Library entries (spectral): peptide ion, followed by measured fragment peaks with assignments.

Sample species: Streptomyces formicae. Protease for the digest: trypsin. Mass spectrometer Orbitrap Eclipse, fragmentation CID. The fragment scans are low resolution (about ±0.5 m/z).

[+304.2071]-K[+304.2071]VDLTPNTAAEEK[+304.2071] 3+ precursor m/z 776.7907
451.27 | 17 "y(1)+"
475.74 | 7
476.24 | 59
476.78 | 10 "y(6)++ or b(3)++"
532.78 | 22 "b(4)++"
561.34 | 15
569.28 | 9
573.25 | 6 "y(8)-H2O++"
574.38 | 12
580.36 | 28 "y(2)+"
582.26 | 18 "y(8)++"
582.77 | 13
583.35 | 100 "b(5)++"
583.91 | 18
688.87 | 15 "b(7)++"
689.37 | 8
709.43 | 29 "y(3)+"
710.37 | 7 "y(3)+ M+1"
710.93 | 15
730.35 | 7 "b(8)-H2O++"
739.41 | 22 "b(8)++"
739.87 | 12
741.61 | 56
742.04 | 49
750.56 | 9
756.16 | 10
762.03 | 9
762.45 | 10 "y(4)-H2O+"
764.99 | 7
765.94 | 18 "b(9)-H2O++"
767.89 | 9
768.43 | 13
780.41 | 11 "y(4)+"
810.44 | 26 "b(10)++"
810.95 | 10
851.48 | 18 "y(5)+"
874.97 | 20 "b(11)++"
875.54 | 17
939.42 | 15 "b(12)++"
939.95 | 10
951.56 | 9 "b(3)+"
952.52 | 11 "y(6)+"
1050.24 | 18
1064.63 | 8 "b(4)+"
1077.56 | 7
1078.03 | 7
1078.61 | 11
1084.07 | 10
1084.62 | 40
1085.10 | 32
1085.54 | 14
1086.07 | 42
1086.59 | 35
1087.10 | 39
1087.59 | 43
1088.11 | 16
1146.57 | 7 "y(8)-NH3+"
1163.61 | 57 "y(8)+"
1164.59 | 27 "y(8)+ M+1"
1165.75 | 31 "b(5)+"
1166.69 | 8 "b(5)+ M+1"
1264.61 | 8 "y(9)+"
1377.75 | 26 "y(10)+"
1378.67 | 13 "y(10)+ M+1"
Match confidence: 0.99

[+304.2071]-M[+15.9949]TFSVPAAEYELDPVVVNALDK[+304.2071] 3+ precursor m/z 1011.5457
451.30 | 13 "y(1)+"
459.20 | 14
566.34 | 36 "y(2)+"
629.83 | 24 "y(9)++"
630.32 | 19
661.31 | 18
679.46 | 31 "y(3)+"
680.34 | 12 "y(3)+ M+1"
687.28 | 12
750.42 | 14 "y(4)+"
773.85 | 10 "b(11)++"
774.30 | 9
830.97 | 9
863.46 | 10
864.50 | 71 "y(5)+"
864.98 | 10
865.51 | 35
886.48 | 100 "b(5)+"
887.41 | 50 "b(5)+ M+1"
889.39 | 51
890.34 | 31
890.68 | 17
936.84 | 12 "b(14)++"
946.46 | 9
962.48 | 15
963.57 | 48 "y(6)+"
964.56 | 20 "y(6)+ M+1"
986.50 | 10
992.90 | 9
993.71 | 12
994.21 | 14
1035.47 | 14
1035.96 | 28 "b(16)++"
1036.45 | 21 "b(7)-H2O+"
1062.60 | 15 "y(7)+"
1063.64 | 11 "y(7)+ M+1"
1085.01 | 25
1085.51 | 58 "b(17)++"
1086.01 | 22
1086.41 | 9
1125.61 | 10 "b(8)+"
1177.55 | 36
1178.06 | 83 "b(19)++"
1178.56 | 49
1221.66 | 23
1222.59 | 50
1223.62 | 40
1234.62 | 21 "b(20)++"
1235.14 | 18
1254.55 | 17 "b(9)+"
1255.58 | 16 "b(9)+ M+1"
1258.74 | 54 "y(9)+"
1259.72 | 44 "y(9)+ M+1"
1373.84 | 23 "y(10)+"
1374.80 | 19 "y(10)+ M+1"
1418.70 | 9
1450.74 | 15
1451.74 | 16
1589.81 | 14
1659.79 | 13 "b(12)+"
1660.75 | 14 "b(12)+ M+1"
1774.77 | 44 "b(13)+"
1775.83 | 52 "b(13)+ M+1"
1776.78 | 19
Match confidence: 0.99

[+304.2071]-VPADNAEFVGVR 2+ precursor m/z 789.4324
304.23 | 1
305.16 | 4
376.25 | 11 "a(1)+"
403.31 | 3
404.30 | 37 "b(1)+"
405.26 | 1 "b(1)+ M+1"
436.73 | 1
501.21 | 2
577.36 | 7 "y(5)+"
587.78 | 1
687.41 | 10 "b(4)+"
688.20 | 1
737.15 | 1
748.49 | 1
753.80 | 1
754.69 | 2
763.42 | 2
764.82 | 1
770.95 | 1
771.41 | 3
780.37 | 3 "precursor-H2O++"
780.72 | 1
781.08 | 2
891.48 | 17 "y(8)+"
892.39 | 2 "y(8)+ M+1"
920.50 | 2
1001.53 | 6 "b(7)+"
1006.35 | 2
1174.60 | 100 "y(11)+"
1175.59 | 18 "y(11)+ M+1"
1247.67 | 3 "b(9)+"
1273.63 | 1
1304.62 | 1
1348.65 | 2
1349.28 | 1
1403.75 | 4 "b(11)+"
1416.69 | 3
1417.73 | 14
1418.68 | 5
1419.73 | 6
1420.72 | 12
1421.73 | 6
1422.76 | 8
1423.77 | 4
Match confidence: 0.99

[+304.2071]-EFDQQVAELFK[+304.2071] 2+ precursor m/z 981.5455
434.24 | 20 "b(1)+ or y(1)-NH3+"
451.29 | 45 "y(1)+"
550.40 | 16
552.27 | 17
581.16 | 13 "b(2)+"
598.39 | 38 "y(2)+"
696.32 | 100 "b(3)+"
711.48 | 51 "y(3)+"
712.36 | 16 "y(3)+ M+1"
818.42 | 24
824.30 | 21 "b(4)+"
834.49 | 16
840.37 | 28 "y(4)+"
841.57 | 13
859.15 | 10
860.33 | 32
867.50 | 23
902.95 | 15
911.48 | 52 "y(5)+"
911.85 | 21
912.54 | 13
931.47 | 16
931.95 | 11
948.26 | 12
952.49 | 32 "b(5)+"
952.99 | 11
953.46 | 11
963.45 | 15
963.86 | 14
969.72 | 13
972.44 | 12 "precursor-H2O++"
1010.54 | 29 "y(6)+"
1051.48 | 56 "b(6)+"
1120.61 | 22 "y(7)-H2O+"
1121.57 | 11
1122.47 | 35 "b(7)+"
1123.60 | 11 "b(7)+ M+1"
1138.59 | 22 "y(7)+"
1139.58 | 12 "y(7)+ M+1"
1191.64 | 10
1196.02 | 19
1249.61 | 19 "y(8)-NH3+"
1251.52 | 68 "b(8)+"
1252.49 | 20 "b(8)+ M+1"
1254.55 | 24
1266.65 | 74 "y(8)+"
1267.66 | 23 "y(8)+ M+1"
1364.60 | 54 "b(9)+"
1365.70 | 14 "b(9)+ M+1"
1381.72 | 18 "y(9)+"
1382.79 | 12 "y(9)+ M+1"
1511.66 | 49 "b(10)+"
1512.74 | 20 "b(10)+ M+1"
1528.80 | 31 "y(10)+"
1529.80 | 13 "y(10)+ M+1"
1800.78 | 16
1801.83 | 50
1802.75 | 20
1803.88 | 13
1804.71 | 14
1805.02 | 28
1805.81 | 43
1806.85 | 52
1807.84 | 52
Match confidence: 0.99